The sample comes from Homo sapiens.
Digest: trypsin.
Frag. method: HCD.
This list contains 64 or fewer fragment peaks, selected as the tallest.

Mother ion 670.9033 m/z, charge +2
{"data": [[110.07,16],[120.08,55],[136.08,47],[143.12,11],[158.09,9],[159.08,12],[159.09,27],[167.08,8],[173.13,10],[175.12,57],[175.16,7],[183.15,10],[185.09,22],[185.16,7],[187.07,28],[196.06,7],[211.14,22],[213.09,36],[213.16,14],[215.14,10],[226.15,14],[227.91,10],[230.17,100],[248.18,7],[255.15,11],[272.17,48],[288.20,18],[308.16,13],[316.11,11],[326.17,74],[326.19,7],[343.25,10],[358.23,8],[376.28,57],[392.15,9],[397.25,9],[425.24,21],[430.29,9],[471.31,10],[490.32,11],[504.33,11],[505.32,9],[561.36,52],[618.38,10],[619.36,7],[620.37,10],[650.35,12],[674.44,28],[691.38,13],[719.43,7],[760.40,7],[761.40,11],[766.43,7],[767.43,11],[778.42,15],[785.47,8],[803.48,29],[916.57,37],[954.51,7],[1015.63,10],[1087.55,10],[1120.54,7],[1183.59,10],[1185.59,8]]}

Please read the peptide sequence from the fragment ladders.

Since the precursor at m/z 670.9033 has charge 2+, its neutral mass is 1339.792 Da.

From the C-terminus, the y series, with water plus one proton (19.018) as its origin:
y1 376.28: +357.26 = K(+229.16)
y2 504.33: +128.05 = Q
y3 561.36: +57.03 = G
y4 674.44: +113.08 = L/I
y5 803.48: +129.04 = E
y6 916.57: +113.09 = L/I
y7 1015.63: +99.06 = V
What is left from the last y ion to MH+: 325.17 = an unassigned stretch

Here is the b series, read from the N-terminus and starting from a proton (1.007):
b2 213.09: +212.08 = a mass that would fit D + P
b3 326.17: +113.08 = L/I
b4 425.24: +99.07 = V

Result: <212.08>LVLELGQK(+229.16), incomplete where a mass is shown. L is written for L/I.

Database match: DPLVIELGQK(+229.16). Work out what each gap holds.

DP accounts for the 212.08 gap (calc. 212.080).
Its calculated mass is 1339.791 Da, and the precursor gives 1339.792.

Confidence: 99%
Identified fragments:
| m/z | ion |
|---|---|
| 185.09 | a2 |
| 213.09 | b2 |
| 230.17 | cleaved tag |
| 308.16 | b3-H2O |
| 326.17 | b3 |
| 376.28 | y1 |
| 397.25 | a4 |
| 425.24 | b4 |
| 504.33 | y2 |
| 561.36 | y3 |
| 674.44 | y4 |
| 785.47 | y5-H2O |
| 803.48 | y5 |
| 916.57 | y6 |
| 1015.63 | y7 |